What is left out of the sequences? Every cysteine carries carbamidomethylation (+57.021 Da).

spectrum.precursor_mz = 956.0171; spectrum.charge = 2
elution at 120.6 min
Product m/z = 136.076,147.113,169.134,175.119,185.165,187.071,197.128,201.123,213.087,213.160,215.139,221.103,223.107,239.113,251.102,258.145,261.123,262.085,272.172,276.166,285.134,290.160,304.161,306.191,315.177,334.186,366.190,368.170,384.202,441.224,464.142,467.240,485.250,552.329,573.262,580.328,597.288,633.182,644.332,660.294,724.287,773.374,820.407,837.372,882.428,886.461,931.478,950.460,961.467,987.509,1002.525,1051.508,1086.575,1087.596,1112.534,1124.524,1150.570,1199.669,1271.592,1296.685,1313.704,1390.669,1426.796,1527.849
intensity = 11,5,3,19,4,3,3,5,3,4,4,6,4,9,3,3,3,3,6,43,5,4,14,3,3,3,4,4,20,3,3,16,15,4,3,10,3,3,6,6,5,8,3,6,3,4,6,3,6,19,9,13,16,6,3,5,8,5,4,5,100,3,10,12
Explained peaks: 175.119 (y1 +R), 276.166 (y2 +T), 644.332 (y6), 931.478 (y9 +SSL), 1002.525 (y10 +A), 1313.704 (y13 +PTL), 1426.796 (y14 +L), 1527.849 (y15 +T), 384.202 (b3 +VFH), 485.250 (b4 +T), 1296.685 (y13-NH3), 366.190 (b3-H2O), 467.240 (b4-H2O), 580.328 (b5-H2O), 169.134 (internal-PV-CO), 197.128 (internal-PV), 201.123 (internal-SL), 215.139 (internal-TL), 221.103 (internal-HT-H2O), 239.113 (internal-HT), 258.145 (internal-SLG), 285.134 (internal-FH)
Peptide: VFHTLPTLASSLGPVDTR [0.90]
Elemental formula: C86H139N23O26
Precursor mass error: -3.4 ppm
Share of listed intensity explained: 58%
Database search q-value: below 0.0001
Source protein: Serine/threonine-protein phosphatase 4 regulatory subunit 4-like (A0A5K4F325)
Location: 41-58
Species: Schistosoma mansoni
Residues whose order the peaks leave open: V1-H3, P6-L8, S10-L12, G13-D16

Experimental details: The biological source of the sample is Schistosoma mansoni. Conditions of this sample: material: male posterior third (back end); time: adult, 45 days after mouse infection; sex: male. Protease used: trypsin.